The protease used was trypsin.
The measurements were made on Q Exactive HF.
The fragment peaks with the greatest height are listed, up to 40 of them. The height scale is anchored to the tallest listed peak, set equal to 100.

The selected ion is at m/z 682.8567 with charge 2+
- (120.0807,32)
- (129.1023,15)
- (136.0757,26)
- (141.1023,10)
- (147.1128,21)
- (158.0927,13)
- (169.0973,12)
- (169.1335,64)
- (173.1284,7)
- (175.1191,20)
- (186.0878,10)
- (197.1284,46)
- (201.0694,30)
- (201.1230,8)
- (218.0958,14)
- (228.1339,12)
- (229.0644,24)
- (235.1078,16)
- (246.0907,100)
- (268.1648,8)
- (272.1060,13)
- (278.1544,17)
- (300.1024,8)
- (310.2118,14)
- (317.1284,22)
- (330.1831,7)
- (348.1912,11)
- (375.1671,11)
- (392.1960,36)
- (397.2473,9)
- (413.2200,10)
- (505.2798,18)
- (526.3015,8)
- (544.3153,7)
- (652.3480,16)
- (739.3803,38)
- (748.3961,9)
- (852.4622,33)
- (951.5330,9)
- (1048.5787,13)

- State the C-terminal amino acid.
  Lysine [K].

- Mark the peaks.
  * 147.1128 = y(1)
* 278.1544 = y(2)
* 392.1960 = y(3)
* 505.2798 = y(4)
* 652.3480 = y(5)
* 739.3803 = y(6)
* 852.4622 = y(7)
* 951.5330 = y(8)
* 1048.5787 = y(9)
* 246.0907 = b(2)
* 317.1284 = b(3)
* 129.1023 = y(1)-H2O
* 375.1671 = y(3)-NH3
* 229.0644 = b(2)-NH3
* 300.1024 = b(3)-NH3
* 218.0958 = a(2)
* 141.1023 = int AP-CO
* 158.0927 = int NA-CO
* 169.0973 = int AP
* 169.1335 = int PV-CO
* 173.1284 = int IS-CO
* 186.0878 = int NA
* 197.1284 = int PV
* 201.1230 = int IS
* 228.1339 = int IN
* 235.1078 = int SF
* 268.1648 = int APV
* 310.2118 = int PVI
* 330.1831 = int ISF-H2O
* 348.1912 = int ISF
* 397.2473 = int PVIS
* 544.3153 = int PVISF
* 120.0807 = Imm-F

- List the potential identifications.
  MNAPVISFINMK
Reliability: 99%
Runners-up: none

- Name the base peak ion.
  Peak at m/z 246.0907, assigned b(2): the first 2 residues (MN), charge 1+.